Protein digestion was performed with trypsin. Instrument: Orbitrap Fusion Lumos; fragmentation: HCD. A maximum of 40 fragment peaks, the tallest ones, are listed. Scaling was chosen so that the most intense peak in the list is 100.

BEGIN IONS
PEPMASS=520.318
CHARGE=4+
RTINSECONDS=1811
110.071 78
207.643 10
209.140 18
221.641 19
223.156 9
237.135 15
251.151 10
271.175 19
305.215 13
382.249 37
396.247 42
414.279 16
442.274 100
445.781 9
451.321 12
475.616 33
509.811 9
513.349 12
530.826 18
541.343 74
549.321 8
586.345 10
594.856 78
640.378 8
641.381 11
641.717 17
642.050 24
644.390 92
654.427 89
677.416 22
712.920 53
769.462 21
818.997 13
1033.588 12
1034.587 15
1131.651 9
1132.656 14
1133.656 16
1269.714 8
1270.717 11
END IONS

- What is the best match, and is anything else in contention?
  [TMTpro]-HVLHVQLNRPEK[TMTpro]
ID confidence: 0.99
Other contenders: none close

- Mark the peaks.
  451.32: y1 | 677.42: y3 | 530.83: y6(2+) | 594.86: y7(2+) | 644.39: y8(2+) | 712.92: y9(2+) | 475.62: y9(3+) | 769.46: y10(2+) | 819.00: y11(2+) | 442.27: b1 | 221.64: b1(2+) | 541.34: b2 | 271.18: b2(2+) | 654.43: b3 | 396.25: b4(2+) | 445.78: b5(2+) | 509.81: b6(2+) | 586.35: y7-NH3(2+) | 414.28: a1 | 513.35: a2 | 209.14: int. HV-CO | 223.16: int. LH-CO | 237.14: int. HV | 251.15: int. LH | 110.07: immonium H | 305.22: tag ion

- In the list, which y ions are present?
  y1, y3, y6, y7, y8, y9, y10 and y11.

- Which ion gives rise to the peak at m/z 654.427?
  The signal at m/z 654.427 corresponds to b3, namely the first 3 residues (HVL), charge 1+.